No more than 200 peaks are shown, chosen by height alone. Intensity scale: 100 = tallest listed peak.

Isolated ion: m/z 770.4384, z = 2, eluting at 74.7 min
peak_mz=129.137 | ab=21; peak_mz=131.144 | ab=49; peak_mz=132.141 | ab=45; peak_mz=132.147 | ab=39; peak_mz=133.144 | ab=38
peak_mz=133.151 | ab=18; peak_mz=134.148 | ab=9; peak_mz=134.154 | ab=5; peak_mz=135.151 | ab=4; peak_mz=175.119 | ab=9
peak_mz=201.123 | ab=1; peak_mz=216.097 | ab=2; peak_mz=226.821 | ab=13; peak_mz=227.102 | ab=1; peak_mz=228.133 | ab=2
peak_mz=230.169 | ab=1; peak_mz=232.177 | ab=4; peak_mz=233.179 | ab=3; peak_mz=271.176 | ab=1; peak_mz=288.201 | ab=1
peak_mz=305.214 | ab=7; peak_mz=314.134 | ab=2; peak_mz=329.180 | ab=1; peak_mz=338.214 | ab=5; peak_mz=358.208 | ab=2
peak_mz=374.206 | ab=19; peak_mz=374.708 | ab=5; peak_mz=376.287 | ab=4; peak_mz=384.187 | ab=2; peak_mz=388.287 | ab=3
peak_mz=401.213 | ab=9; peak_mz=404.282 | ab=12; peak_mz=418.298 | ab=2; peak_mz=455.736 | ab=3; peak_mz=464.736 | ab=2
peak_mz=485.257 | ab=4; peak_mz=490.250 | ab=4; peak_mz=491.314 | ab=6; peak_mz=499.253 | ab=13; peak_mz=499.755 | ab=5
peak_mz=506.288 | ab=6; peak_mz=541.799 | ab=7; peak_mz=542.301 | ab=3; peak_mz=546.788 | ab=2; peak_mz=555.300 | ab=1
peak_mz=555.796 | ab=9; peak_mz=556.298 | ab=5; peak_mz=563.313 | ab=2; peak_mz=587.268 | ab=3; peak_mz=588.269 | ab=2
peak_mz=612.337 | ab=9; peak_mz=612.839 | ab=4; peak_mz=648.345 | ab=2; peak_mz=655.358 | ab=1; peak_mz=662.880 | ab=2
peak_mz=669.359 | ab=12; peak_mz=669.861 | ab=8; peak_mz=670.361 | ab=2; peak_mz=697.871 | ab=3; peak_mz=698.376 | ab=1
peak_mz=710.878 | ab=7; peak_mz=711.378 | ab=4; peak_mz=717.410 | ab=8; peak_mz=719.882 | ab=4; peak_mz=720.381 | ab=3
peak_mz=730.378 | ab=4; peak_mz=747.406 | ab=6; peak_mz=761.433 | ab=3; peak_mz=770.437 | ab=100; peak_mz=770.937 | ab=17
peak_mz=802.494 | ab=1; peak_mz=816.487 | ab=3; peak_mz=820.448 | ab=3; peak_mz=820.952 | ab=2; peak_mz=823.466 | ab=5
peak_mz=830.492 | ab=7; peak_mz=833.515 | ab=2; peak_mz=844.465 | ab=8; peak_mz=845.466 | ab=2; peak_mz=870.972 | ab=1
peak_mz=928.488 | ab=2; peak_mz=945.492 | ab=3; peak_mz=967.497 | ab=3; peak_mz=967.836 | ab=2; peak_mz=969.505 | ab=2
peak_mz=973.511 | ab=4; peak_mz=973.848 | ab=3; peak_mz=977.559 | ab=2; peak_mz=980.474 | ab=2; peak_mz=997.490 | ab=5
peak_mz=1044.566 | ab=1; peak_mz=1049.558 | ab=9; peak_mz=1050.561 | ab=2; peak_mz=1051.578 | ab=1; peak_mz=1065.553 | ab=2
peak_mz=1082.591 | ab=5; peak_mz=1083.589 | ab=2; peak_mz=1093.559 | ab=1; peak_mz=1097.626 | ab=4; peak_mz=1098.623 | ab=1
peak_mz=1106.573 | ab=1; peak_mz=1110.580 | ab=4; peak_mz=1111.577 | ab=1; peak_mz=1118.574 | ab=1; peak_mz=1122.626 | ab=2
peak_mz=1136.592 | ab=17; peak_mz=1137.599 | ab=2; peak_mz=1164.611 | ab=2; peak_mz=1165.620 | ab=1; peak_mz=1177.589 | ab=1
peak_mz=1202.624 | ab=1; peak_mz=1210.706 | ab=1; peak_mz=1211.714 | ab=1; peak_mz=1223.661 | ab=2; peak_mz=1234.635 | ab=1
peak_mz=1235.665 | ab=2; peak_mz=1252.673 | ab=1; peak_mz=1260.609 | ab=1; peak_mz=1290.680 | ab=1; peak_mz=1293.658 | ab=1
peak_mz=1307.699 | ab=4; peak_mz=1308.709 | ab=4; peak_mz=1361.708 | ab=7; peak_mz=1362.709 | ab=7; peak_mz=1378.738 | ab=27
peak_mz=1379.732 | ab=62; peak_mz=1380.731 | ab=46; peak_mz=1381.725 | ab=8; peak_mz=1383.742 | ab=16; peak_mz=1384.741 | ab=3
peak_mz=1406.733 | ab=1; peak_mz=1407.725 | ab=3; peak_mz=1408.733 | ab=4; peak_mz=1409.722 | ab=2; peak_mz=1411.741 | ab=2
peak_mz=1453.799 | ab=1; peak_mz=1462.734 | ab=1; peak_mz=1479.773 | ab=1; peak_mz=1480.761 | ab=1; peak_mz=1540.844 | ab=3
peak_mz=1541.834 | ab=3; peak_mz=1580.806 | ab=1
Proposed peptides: {"[TMTpro]-VSPEIFSTSLR": "near certain, 99%"}
PTMs: a TMTpro tag on the N-terminus
Error: -0.4 ppm
Bond coverage: 7 of 10
What each peak is: reporter 129.137, reporter 131.144, reporter 132.141, reporter 132.147, reporter 133.144, reporter 133.151, reporter 134.148, reporter 134.154, reporter 135.151, y1 175.119, y2-NH3 271.176, y2 288.201, whole tag 305.214, y3-NH3 358.208, a1 376.287, b1 404.282, b2 491.314, y5 563.313, b4 717.410, p-H2O++ 761.433, p++ 770.437, p++ isotope 770.937, a5 802.494, y7 823.466, b5 830.492, b6 977.559, y9 1049.558, y9 isotope 1050.561, y10-H2O 1118.574, y10 1136.592, y10 isotope 1137.599, b9 1252.673
Another precursor seems to contribute: [TMTpro]-RGNDYSILNTVSENLTYK[TMTpro]PER, 4+, precursor 770.17. Ions: y3 401.213, b4 747.406, y4 833.515, y6 1097.626, b7 1110.580, y7 1210.706, b8 1223.661, y9 1453.799

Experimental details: Proteins were cut into peptides with trypsin. The mass spectrometer used for acquisition was Orbitrap Fusion Lumos.